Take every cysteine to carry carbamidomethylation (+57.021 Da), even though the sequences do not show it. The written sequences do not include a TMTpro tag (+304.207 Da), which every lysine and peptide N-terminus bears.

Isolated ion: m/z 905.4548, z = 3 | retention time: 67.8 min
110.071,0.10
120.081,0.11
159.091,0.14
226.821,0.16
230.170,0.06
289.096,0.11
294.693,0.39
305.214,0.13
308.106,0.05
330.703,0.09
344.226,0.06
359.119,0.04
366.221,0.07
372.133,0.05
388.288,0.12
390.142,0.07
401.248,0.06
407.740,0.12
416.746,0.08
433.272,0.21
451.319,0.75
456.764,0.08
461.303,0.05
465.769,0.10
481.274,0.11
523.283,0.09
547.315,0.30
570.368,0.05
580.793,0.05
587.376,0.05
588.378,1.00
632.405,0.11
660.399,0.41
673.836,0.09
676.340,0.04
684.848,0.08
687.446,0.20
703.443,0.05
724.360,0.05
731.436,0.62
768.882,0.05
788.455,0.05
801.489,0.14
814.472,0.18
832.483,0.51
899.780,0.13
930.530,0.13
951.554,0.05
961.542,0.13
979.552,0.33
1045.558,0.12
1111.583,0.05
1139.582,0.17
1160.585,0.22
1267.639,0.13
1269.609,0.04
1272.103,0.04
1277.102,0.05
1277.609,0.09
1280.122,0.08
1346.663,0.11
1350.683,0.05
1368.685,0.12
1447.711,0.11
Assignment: QNLATFCQTWDDENVHK, confident, 99%
Calculated monoisotopic mass: 2713.3415 Da | Precursor mass error: +0.4 ppm | Bond coverage: 16 of 16 | Stretches of unproven order: none
Annotation:
mz,ion
110.071,Imm-H
120.081,Imm-F
159.091,Imm-W
289.096,internal CQ
294.693,y2^2
305.214,whole tag
308.106,internal FC
344.226,y3^2
359.119,internal DEN
372.133,internal CQT-18
390.142,internal CQT
401.248,y4^2
433.272,b1
451.319,y1
456.764,y5-18^2
465.769,y5^2
523.283,y6^2
547.315,b2
570.368,y2-18
580.793,y7^2
588.378,y2
632.405,a3
660.399,b3
673.836,y8^2
687.446,y3
703.443,a4
724.360,y9^2
731.436,b4
801.489,y4
814.472,b5-18
832.483,b5
899.780,precursor-17^3
930.530,y5
951.554,a6
961.542,b6-18
979.552,b6
1045.558,y6
1111.583,a7
1139.582,b7
1160.585,y7
1267.639,b8
1346.663,y8
1350.683,b9-18
1368.685,b9
1447.711,y9

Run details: Enzyme used for proteolysis: trypsin. Instrument = Orbitrap Fusion Lumos.